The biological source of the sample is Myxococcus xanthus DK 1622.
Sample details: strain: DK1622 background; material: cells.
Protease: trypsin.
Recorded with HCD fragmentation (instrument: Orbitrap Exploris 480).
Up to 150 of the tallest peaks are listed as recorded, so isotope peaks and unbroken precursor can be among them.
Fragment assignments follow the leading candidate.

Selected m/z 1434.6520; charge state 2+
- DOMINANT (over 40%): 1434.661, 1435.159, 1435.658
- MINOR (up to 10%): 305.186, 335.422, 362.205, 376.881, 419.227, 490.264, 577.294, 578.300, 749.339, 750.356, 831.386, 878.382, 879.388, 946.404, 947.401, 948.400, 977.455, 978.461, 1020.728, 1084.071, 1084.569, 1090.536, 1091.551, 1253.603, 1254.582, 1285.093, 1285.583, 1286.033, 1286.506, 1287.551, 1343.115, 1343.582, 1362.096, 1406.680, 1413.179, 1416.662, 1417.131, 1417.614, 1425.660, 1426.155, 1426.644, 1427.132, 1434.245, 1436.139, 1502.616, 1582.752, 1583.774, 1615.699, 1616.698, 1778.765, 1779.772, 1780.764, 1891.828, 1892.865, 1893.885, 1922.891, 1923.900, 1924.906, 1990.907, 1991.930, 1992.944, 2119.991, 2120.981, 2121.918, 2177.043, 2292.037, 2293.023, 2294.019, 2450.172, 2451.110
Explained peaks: b8 at 946.404, prec-NH3^2 at 1426.155, y7 at 577.294, y19 isotope at 1923.900, y19 at 1922.891, y9 at 749.339, y10 at 878.382, b20 isotope at 2293.023, y24^2 at 1285.093, y11 at 977.455, b17 at 1990.907, b20 at 2292.037, b18 isotope at 2120.981, b8 isotope at 947.401, b18 at 2119.991, b16 at 1891.828, prec-H2O^2 at 1425.660, y12 at 1090.536, y5 at 419.227, b15 at 1778.765, y11 isotope at 978.461, y6 at 490.264, y7 isotope at 578.300, b20 2nd isotope at 2294.019, b15 isotope at 1779.772, b13 at 1502.616, y16 at 1582.752, y13 at 1253.603, b14 at 1615.699, y19 2nd isotope at 1924.906, y10 isotope at 879.388, b8 2nd isotope at 948.400, b15 2nd isotope at 1780.764, b14 isotope at 1616.698, y4 at 362.205, y3 at 305.186, b7 at 831.386, y21-NH3 at 2177.043
Best hit: LADC[Carbamidomethyl]QSRDPNESELYIVEGDSAGGSAK, 0.99
Calculated mass: 2867.2879 Da; Backbone bonds with an ion: 15 of 26; Protein: DNA gyrase subunit B (gyrB, Q1DFM8); Protein positions: 419-445; Precursor neutral mass: 2867.289 Da; Order not shown by the fragments: L1-D3, C4-R7, P9-E11, S12-E13, G19-D20, S25-K27